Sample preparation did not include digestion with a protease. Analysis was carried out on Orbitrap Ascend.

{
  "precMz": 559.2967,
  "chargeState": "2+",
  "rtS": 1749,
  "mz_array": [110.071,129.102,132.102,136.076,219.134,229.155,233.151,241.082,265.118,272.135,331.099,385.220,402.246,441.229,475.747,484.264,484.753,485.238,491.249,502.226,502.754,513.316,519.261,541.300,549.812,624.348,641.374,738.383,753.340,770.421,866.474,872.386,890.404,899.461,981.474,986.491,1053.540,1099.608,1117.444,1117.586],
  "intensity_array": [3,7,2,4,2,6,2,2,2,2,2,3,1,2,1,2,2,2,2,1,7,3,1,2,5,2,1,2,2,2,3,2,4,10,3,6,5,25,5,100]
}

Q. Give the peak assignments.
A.
  132.102 y1+ +I
  219.134 y2+ +S
  272.135 b2+ +RD
  385.220 b3+ +I
  513.316 b4+ +K
  641.374 b5+ +Q
  770.421 b6+ +E
  899.461 b7+ +E
  986.491 b8+ +S
  624.348 b5-NH3+
  441.229 b7-H2O++
  485.238 b8-NH3++
  1117.586 p+

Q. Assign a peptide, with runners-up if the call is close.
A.
1) RDIKQEESI - very high

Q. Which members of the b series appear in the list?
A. b2, b3, b4, b5, b6, b7 and b8.

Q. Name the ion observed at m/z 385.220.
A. m/z 385.220 corresponds to b3+, i.e. the first 3 residues (RDI), charge 1+.

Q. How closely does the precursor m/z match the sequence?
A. Against the calculated m/z of 559.2960, the error is +1.2 ppm.

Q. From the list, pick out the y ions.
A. y1 and y2.